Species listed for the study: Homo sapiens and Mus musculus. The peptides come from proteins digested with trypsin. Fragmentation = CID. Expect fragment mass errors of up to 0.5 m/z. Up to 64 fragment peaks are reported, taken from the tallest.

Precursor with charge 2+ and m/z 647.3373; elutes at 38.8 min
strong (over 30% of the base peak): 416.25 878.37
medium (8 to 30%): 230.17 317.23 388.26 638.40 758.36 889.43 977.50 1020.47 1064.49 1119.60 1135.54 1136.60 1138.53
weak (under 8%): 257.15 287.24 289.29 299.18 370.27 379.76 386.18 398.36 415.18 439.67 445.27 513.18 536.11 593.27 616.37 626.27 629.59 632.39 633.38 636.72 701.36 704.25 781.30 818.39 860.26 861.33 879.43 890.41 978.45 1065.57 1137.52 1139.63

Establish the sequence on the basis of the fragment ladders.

The precursor at m/z 647.3373 with charge 2+ has a neutral mass of 1292.660 Da.

y ions, from the C-terminus, starting at water plus a proton (19.018):
y 781.30: +762.28 = an unassigned stretch
y 878.37: +97.07 = P
y 977.50: +99.13 = V
Interval from the last y ion to the full peptide (MH+): 316.17 = S with the terminal +229.16

b series, N-terminal residue first, counted from a proton (1.007):
b1 317.23: +316.22 = S with the terminal +229.16
b2 416.25: +99.02 = V
b 701.36: +285.11 = maybe E + R, or V + W; order not shown
b 758.36: +57.00 = G
b 889.43: +131.07 = M
b 1020.47: +131.04 = M
b 1119.60: +99.13 = V
The last b ion falls 156.06 short of MH+ minus water, which corresponds to R

Joining the ladders at b 701.36 and y 781.30: 187.99 = maybe G + M, or S + T; order not shown

What the steps support is (+229.16)-SVP[gap 187.99]GMMVR; they leave the rest open.

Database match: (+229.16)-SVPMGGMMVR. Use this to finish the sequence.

The gap of 187.99 is MG, calculated 188.062.
Whole peptide: calculated 1292.661 Da, measured 1292.660.

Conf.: high
Fragment matches:
878.37: y8
416.25: b2
317.23: b1
388.26: a2
1020.47: b8
889.43: b7
638.40: precursor-H2O^2+
1119.60: b9
977.50: y9
758.36: b6
398.36: b2-H2O
879.43: y8 iso1
289.29: a1
861.33: y8-NH3
616.37: a4
626.27: b4-H2O
781.30: y7
439.67: y8^2+
978.45: y9 iso1
701.36: b5
890.41: b7 iso1